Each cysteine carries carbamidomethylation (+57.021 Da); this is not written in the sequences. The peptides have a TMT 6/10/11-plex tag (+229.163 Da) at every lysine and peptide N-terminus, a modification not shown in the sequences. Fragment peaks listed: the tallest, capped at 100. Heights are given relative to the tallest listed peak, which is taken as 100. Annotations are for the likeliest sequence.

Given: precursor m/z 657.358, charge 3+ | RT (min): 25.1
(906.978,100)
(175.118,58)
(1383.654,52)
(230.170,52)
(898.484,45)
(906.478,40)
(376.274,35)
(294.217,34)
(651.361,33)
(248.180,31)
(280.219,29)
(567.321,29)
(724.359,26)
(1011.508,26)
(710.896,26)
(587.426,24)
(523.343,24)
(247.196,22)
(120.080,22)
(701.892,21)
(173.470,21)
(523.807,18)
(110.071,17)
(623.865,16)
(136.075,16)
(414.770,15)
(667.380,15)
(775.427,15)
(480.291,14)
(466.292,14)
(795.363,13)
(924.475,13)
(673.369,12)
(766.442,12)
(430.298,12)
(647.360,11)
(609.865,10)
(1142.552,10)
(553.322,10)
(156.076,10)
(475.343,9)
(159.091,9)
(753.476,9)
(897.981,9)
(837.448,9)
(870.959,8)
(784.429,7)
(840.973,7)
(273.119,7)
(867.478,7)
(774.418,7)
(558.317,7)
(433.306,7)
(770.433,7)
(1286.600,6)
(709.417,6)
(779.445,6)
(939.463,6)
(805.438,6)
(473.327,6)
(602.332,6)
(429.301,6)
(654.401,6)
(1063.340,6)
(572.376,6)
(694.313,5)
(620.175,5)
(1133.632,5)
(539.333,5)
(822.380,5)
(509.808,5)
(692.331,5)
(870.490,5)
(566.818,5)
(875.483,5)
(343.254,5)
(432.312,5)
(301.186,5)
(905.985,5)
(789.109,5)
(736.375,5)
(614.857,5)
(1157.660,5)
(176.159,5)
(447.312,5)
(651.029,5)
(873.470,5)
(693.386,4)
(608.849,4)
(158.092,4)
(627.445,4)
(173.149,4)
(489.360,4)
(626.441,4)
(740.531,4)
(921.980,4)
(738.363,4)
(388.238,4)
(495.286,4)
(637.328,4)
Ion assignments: [(175.118, "y1"), (637.328, "y5"), (724.359, "y6"), (837.448, "y7"), (924.475, "y8"), (1011.508, "y9"), (1142.552, "y10"), (1286.600, "y12"), (1383.654, "y13"), (692.331, "y13(2+)"), (587.426, "b1"), (294.217, "b1(2+)"), (414.770, "b4(2+)"), (480.291, "b5(2+)"), (523.807, "b6(2+)"), (1133.632, "b7"), (567.321, "b7(2+)"), (623.865, "b8(2+)"), (667.380, "b9(2+)"), (710.896, "b10(2+)"), (784.429, "b11(2+)"), (840.973, "b12(2+)"), (898.484, "b13(2+)"), (158.092, "y1-NH3"), (273.119, "y2-NH3"), (558.317, "b7-H2O(2+)"), (614.857, "b8-H2O(2+)"), (701.892, "b10-H2O(2+)"), (775.427, "b11-H2O(2+)"), (651.361, "precursor-H2O(3+)"), (120.080, "immonium F"), (230.170, "whole tag")]
Possible peptides:
  KPGSMSSISSFLDR (confidence 90%)
Modified residues: only the fixed ones
Calculated mass: 1969.0708 Da
Share of listed intensity explained: 47%
Cleavages seen: 12 of 13
Protein: KH RNA-binding domain-containing protein (CTHT_0029580, G0S8E3)
Protein positions: 859-872
Protein's organism: Chaetomium thermophilum
Neutral mass: 1969.052 Da

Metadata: Organism of origin: Thermochaetoides thermophila. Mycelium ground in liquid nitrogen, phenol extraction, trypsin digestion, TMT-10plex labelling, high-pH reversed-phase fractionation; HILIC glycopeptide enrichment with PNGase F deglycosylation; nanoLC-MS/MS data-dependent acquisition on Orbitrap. Conditions of this sample: strain: CGMCC 3.17990; material: mycelium; medium: CCM medium; time: 3 days growth; temperature: 30, 50 and 55 °C mixed in one TMT set; fraction: 8. Enzymatic digestion was performed using trypsin. The instrument in this experiment was Q Exactive Plus; ions were fragmented by HCD.